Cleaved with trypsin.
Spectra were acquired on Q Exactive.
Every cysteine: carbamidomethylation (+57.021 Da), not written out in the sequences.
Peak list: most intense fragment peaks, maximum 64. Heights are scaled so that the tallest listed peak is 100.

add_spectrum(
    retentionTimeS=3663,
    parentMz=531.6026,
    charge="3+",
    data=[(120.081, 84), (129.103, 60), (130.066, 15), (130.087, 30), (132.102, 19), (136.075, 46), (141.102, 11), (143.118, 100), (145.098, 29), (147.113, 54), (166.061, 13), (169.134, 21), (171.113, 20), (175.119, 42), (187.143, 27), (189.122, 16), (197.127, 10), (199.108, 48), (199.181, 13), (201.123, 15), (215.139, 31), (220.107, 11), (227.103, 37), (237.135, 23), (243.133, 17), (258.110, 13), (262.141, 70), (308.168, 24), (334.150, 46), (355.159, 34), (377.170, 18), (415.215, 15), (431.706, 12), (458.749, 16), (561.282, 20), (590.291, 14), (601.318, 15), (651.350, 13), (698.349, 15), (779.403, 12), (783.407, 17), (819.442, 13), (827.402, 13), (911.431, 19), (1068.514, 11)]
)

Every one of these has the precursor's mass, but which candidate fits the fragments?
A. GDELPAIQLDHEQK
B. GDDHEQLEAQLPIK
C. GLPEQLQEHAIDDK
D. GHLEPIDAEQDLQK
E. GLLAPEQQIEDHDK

C, GLPEQLQEHAIDDK. The counts of b and y ions that match are 1 for A, 1 for B, 8 for C, 2 for D and 3 for E.

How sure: confident, 99%
Fragment annotation: 129.103 -> y1-H2O, 130.087 -> y1-NH3, 143.118 -> a2, 147.113 -> y1, 171.113 -> b2, 262.141 -> y2, 355.159 -> PEQ internal, 377.170 -> y3, 561.282 -> y5, 590.291 -> y10-NH3 2+, 698.349 -> y6, 827.402 -> y7, 1068.514 -> y9